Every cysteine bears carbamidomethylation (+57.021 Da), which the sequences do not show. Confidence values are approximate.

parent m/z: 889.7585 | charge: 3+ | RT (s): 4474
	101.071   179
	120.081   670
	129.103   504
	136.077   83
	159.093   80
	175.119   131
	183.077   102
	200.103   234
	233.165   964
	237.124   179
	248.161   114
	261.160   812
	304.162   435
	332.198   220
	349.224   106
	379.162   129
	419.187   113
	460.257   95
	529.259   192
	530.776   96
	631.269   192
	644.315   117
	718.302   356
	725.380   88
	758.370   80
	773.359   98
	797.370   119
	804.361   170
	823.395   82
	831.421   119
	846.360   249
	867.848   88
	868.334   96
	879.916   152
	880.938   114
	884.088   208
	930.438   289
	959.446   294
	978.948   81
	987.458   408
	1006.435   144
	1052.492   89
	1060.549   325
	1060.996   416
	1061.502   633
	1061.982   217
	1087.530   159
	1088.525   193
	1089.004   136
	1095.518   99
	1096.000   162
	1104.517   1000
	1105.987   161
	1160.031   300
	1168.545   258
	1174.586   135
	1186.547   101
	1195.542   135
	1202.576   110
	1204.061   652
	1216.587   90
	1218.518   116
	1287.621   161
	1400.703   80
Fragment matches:
248.161 y2 +TK
1060.549 y10
530.776 y10^2+
1174.586 y11 +N
725.380 y13^2+ +FK
831.421 y15^2+ +PD
1088.525 y19^2+
379.162 b3 +TYN
1006.435 b8
1218.518 b10 +PD
804.361 b13^2+ +FKN
129.103 y1-H2O
237.124 a2
884.088 prec-NH3^3+
120.081 immonium F
136.077 immonium Y
159.093 immonium W
Peptide: TYNIFDHDPDFKNPNGWSTAVTK (probable)
Mods: none
Elemental formula: C121H171N31O38
Theoretical neutral mass: 2666.2401 Da
Error: +5.1 ppm
Share of listed intensity explained: 23%
Cleavages seen: 7 of 22
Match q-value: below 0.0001
Neutral mass: 2666.254 Da

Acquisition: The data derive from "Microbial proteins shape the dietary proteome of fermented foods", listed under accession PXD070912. The sample: material: tempeh; extract: SDS lysate, S-Trap tryptic peptides. Enzyme used for proteolysis: trypsin. These are HCD spectra acquired on Orbitrap Exploris 480.